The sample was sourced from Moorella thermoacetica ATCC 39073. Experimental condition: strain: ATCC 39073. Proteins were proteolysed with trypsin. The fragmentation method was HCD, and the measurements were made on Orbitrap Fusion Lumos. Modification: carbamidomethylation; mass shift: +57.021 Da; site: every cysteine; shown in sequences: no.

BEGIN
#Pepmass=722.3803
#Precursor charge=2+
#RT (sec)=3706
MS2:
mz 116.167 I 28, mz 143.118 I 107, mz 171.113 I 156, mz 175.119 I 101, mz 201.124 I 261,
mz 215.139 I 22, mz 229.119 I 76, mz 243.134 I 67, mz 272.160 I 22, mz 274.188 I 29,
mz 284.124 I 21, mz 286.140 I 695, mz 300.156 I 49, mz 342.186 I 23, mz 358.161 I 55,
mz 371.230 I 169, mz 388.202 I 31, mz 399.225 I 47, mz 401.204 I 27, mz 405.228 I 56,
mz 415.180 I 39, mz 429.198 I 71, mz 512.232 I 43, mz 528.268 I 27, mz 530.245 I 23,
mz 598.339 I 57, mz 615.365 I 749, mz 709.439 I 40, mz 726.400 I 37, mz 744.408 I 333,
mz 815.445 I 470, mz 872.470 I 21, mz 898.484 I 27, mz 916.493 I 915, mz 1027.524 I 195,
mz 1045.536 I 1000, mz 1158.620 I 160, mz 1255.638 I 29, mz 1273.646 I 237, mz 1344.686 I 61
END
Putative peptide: VADIETAEPIMVR, probability 0.99
Mods: none
Precursor mass error: +1.5 ppm
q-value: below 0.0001
Residues the ladder does not order: P9-I10
Annotation:
143.118,a2
171.113,b2
175.119,y1
201.124,DI-28 internal
215.139,IE-28 internal
229.119,DI internal
243.134,IE internal
274.188,y2
286.140,b3
300.156,ADI internal
342.186,PIM internal
358.161,DIE internal
371.230,a4
388.202,y3-17
399.225,b4
405.228,y3
429.198,ADIE internal
528.268,b5
598.339,y5-17
615.365,y5
726.400,y6-18
744.408,y6
815.445,y7
898.484,y8-18
916.493,y8
1027.524,y9-18
1045.536,y9
1158.620,y10
1255.638,y11-18
1273.646,y11
1344.686,y12